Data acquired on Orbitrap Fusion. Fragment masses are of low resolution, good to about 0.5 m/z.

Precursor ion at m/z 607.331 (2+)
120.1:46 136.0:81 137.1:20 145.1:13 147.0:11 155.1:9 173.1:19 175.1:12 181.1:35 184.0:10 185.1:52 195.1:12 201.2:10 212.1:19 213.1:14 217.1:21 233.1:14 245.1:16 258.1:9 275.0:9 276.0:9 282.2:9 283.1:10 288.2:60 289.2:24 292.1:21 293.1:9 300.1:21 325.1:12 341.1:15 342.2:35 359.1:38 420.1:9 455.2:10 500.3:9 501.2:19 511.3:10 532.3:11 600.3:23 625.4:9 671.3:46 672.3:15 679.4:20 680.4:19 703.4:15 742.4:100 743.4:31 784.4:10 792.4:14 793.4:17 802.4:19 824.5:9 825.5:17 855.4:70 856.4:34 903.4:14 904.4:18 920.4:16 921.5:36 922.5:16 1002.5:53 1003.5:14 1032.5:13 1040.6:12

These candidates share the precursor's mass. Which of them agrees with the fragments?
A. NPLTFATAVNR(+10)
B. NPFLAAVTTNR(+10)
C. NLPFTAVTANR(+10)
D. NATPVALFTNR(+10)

Pick B, NPFLAAVTTNR(+10).

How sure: 0.99
Peak labels:
742.4: y7
855.4: y8
1002.5: y9
185.1: y1
671.3: y6
120.1: imm F
359.1: b3
342.2: b3-NH3
856.4: y8 M+1
743.4: y7 M+1
600.3: y5
212.1: b2
501.2: y4
341.1: b3-H2O
672.3: y6 M+1
1003.5: y9 M+1
195.1: b2-NH3
455.2: b4-NH3
184.0: a2